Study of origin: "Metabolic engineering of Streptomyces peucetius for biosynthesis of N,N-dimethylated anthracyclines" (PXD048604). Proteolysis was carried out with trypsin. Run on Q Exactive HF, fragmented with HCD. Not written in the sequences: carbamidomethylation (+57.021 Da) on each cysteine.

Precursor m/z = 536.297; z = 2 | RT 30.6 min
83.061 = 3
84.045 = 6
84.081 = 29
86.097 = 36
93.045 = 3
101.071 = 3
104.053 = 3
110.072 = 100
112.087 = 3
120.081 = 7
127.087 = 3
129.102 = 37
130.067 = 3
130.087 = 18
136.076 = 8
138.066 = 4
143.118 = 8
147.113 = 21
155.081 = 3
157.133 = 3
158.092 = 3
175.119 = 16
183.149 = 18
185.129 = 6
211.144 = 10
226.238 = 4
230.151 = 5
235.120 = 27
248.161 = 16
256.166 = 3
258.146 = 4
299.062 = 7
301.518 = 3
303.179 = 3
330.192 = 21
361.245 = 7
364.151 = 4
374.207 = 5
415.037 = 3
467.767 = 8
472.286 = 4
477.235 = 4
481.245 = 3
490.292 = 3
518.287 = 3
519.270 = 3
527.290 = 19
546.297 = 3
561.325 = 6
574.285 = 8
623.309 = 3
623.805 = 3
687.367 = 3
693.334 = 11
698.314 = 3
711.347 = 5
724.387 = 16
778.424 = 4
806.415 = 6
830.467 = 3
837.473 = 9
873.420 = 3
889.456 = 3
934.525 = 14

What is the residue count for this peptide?
It contains 9 residues.

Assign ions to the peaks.
84.045 is immonium E-H2O; 84.081 is immonium K-NH3; 86.097 is immonium L/I; 110.072 is immonium H; 129.102 is y1-H2O; 130.087 is y1-NH3; 136.076 is immonium Y; 147.113 is y1; 183.149 is internal PL-CO; 211.144 is internal PL; 230.151 is y2-H2O; 235.120 is b2; 248.161 is y2; 330.192 is b3-H2O; 361.245 is y3; 364.151 is internal YAE; 374.207 is internal PLY; 467.767 is y8²⁺; 477.235 is internal LYAE; 490.292 is y4; 527.290 is prec-H2O²⁺; 561.325 is y5; 574.285 is internal PLYAE; 687.367 is internal PLYAEL; 693.334 is b6-H2O; 711.347 is b6; 724.387 is y6; 806.415 is b7-H2O; 837.473 is y7; 934.525 is y8

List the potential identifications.
HPLYAELTK (firm, 99%)